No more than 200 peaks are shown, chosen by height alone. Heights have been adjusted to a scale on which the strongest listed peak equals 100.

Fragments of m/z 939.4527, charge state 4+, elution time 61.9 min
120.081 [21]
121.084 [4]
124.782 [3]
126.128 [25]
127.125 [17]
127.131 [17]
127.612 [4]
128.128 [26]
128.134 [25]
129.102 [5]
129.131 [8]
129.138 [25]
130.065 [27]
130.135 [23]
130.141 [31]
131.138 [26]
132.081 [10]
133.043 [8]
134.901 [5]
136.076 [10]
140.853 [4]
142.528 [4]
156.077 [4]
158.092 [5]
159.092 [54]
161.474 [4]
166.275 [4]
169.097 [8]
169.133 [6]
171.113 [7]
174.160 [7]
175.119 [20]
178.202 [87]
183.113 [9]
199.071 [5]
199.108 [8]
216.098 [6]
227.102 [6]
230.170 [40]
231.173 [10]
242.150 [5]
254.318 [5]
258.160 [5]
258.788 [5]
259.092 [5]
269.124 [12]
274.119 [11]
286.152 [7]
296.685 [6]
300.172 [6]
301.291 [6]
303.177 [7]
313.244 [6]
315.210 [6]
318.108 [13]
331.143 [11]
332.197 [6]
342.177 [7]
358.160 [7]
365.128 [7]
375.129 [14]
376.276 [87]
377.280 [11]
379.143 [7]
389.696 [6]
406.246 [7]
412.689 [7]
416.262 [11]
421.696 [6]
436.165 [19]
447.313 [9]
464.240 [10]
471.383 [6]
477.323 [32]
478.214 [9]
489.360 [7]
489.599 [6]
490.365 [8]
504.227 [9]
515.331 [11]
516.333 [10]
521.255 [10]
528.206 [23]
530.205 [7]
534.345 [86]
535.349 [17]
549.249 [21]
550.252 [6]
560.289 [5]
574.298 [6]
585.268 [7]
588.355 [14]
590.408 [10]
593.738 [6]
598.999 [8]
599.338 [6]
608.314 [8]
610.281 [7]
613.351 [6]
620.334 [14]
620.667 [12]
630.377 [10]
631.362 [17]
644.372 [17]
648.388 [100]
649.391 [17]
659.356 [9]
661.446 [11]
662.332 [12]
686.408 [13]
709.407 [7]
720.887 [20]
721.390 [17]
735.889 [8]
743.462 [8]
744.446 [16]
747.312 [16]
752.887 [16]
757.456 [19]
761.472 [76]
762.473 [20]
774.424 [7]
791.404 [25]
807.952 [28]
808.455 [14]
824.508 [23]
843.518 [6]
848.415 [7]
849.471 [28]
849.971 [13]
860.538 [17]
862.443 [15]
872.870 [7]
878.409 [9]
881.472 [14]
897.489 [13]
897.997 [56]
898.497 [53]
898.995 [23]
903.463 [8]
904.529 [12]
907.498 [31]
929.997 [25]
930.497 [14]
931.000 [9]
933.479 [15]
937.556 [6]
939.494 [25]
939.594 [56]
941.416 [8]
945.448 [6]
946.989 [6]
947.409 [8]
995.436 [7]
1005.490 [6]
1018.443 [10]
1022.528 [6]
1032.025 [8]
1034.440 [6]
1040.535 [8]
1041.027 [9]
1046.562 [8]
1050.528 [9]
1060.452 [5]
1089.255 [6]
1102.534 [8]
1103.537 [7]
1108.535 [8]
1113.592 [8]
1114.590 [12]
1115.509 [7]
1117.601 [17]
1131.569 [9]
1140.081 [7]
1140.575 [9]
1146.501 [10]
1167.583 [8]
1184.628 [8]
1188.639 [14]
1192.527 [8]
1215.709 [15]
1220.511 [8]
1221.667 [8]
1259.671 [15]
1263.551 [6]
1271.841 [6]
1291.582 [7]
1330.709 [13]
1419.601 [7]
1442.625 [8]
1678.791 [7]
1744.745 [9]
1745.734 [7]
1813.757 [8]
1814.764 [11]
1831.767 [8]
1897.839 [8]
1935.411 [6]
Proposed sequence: IGC[Carbamidomethyl]FALSEPGNGSDAGAASTTAREEGDSWVLNGTK[TMT6plex]
Conf.: fairly confident
Calculated monoisotopic mass: 3753.7743 Da; Precursor error: +2.0 ppm; Matched intensity: 40%; Backbone bonds with an ion: 14 of 34; Protein match: Short-chain specific acyl-CoA dehydrogenase, mitochondrial (Acads, Q07417); Organism: Mus musculus; Precursor neutral mass: 3753.782 Da; Residues whose order the peaks leave open: I1-G2, S7-E8, P9-A15, G16-A18, S19-W29
Fragment assignments:
imm(F): 120.08
imm(F) iso1: 121.08
reporter ion: 126.13
reporter ion: 127.13
reporter ion: 127.13
reporter ion: 128.13
reporter ion: 128.13
reporter ion: 129.13
reporter ion: 129.14
reporter ion: 130.14
reporter ion: 130.14
reporter ion: 131.14
imm(C(cam)): 133.04
imm(W): 159.09
b2: 171.11
whole tag: 230.17
whole tag iso1: 231.17
int(PGN): 269.12
b3: 331.14
int(FAL): 332.20
int(GC[Carbamidomethyl]F): 365.13
y1: 376.28
y1 iso1: 377.28
int(C[Carbamidomethyl]FA): 379.14
int(GC[Carbamidomethyl]FA): 436.17
y2: 477.32
b4: 478.21
y3-H2O: 516.33
a5: 521.26
int(PGNGSD): 528.21
y3: 534.35
y3 iso1: 535.35
b5: 549.25
b5 iso1: 550.25
y4-H2O: 630.38
y4-NH3: 631.36
y4: 648.39
y4 iso1: 649.39
b6: 662.33
y5-H2O: 743.46
y5-NH3: 744.45
y5: 761.47
y5 iso1: 762.47
y6-NH3: 843.52
y6: 860.54
b8: 878.41
y17-NH3²⁺: 1032.03
y17²⁺: 1040.54
y20-NH3²⁺: 1131.57
y20²⁺: 1140.08
y20²⁺ iso1: 1140.58
b19-H2O: 1744.75
b19-H2O iso1: 1745.73

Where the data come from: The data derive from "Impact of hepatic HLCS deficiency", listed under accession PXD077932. The sample originates from Mus musculus. The sample: run type: fraction series; material: liver; genotype: Hlcs floxed; time: 24 h fasted; tmt mix: eGFP-injected control and iCre-injected Hlcs liver knockout; fraction: 16. Protein digestion was performed with trypsin. Precursors were fragmented using HCD; instrument: Orbitrap Fusion Lumos.